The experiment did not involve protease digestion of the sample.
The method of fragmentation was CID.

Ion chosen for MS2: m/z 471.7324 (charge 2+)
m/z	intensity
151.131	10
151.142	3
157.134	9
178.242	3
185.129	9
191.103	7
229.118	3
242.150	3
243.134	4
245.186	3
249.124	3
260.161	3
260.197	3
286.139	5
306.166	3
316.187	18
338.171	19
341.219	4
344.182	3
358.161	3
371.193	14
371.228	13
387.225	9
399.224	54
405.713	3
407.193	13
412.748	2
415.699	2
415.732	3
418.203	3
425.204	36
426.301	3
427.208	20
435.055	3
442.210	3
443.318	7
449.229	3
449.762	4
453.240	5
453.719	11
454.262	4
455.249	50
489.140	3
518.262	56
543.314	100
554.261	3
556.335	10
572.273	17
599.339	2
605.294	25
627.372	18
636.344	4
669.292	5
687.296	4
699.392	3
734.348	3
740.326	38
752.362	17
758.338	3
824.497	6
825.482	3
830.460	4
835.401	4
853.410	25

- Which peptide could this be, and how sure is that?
  ALADFSFTA (confidence 99%)

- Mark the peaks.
  518.262 = b5; 740.326 = y7-18; 425.204 = y4; 853.410 = b8; 605.294 = b6; 338.171 = y3; 752.362 = b7; 572.273 = y5; 371.193 = b4; 407.193 = y4-18; 157.134 = a2; 185.129 = b2; 191.103 = y2; 669.292 = y6-18; 835.401 = b8-18; 687.296 = y6; 758.338 = y7; 249.124 = int(FT); 734.348 = b7-18; 554.261 = y5-18

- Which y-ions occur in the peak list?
  y2, y3, y4, y5, y6 and y7.

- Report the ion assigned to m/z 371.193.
  The peak at m/z 371.193 is b4: the first 4 residues (ALAD), charge 1+.